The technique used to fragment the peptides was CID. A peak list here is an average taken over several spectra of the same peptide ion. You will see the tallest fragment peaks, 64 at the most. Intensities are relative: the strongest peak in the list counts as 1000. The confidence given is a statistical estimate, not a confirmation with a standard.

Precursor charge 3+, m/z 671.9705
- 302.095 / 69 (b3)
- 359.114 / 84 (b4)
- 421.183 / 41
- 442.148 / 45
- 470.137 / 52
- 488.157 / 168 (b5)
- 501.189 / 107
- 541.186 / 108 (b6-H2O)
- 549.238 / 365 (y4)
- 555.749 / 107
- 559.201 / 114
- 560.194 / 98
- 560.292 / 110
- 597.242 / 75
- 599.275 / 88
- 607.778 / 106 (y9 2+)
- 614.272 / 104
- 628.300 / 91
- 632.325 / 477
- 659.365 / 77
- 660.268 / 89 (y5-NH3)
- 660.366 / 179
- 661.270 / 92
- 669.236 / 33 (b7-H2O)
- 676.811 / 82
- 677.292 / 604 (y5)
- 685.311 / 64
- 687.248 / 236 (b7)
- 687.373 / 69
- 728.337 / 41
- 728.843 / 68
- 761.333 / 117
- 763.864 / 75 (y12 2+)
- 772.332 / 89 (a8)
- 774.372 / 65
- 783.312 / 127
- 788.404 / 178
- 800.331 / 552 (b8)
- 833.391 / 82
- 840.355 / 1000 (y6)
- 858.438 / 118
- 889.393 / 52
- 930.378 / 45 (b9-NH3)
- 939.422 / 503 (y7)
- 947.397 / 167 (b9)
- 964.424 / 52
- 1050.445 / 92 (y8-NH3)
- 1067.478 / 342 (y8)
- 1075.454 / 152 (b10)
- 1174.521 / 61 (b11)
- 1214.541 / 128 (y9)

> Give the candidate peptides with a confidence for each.
DADGEAQLFQVYQC[Carbamidomethyl]VDR
Confidence: near certain, 99%

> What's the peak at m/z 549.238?
The peak at m/z 549.238 belongs to y4, i.e. the last 4 residues (CVDR), charge 1+.

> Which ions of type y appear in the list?
y4, y5, y6, y7, y8, y9 and y12.